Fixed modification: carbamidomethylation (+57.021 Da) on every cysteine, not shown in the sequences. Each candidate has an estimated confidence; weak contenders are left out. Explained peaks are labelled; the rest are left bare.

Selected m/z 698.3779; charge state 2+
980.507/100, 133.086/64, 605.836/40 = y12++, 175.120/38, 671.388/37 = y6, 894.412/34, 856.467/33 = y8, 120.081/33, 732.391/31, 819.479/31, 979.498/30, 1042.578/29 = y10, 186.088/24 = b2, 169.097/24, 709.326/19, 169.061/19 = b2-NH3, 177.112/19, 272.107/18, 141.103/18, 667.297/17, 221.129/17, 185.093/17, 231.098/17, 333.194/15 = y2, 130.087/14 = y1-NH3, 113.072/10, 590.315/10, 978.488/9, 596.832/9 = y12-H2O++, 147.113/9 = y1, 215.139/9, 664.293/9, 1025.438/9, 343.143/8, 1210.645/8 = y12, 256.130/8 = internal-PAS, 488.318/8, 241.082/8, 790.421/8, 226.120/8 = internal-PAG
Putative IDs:
#1 GQPASVGQPAGIWK, 90%
Modifications: none
Precursor mass error: +7.6 ppm
Backbone bonds with an ion: 6 of 13
Taxon: Mus musculus

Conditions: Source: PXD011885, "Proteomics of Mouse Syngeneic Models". The material is from Mus musculus. Sample conditions: strain: EL4; tumor type: T cell lymphoma; extract: membrane-enriched fraction. Protease: trypsin. Data were collected with HCD fragmentation on Q Exactive.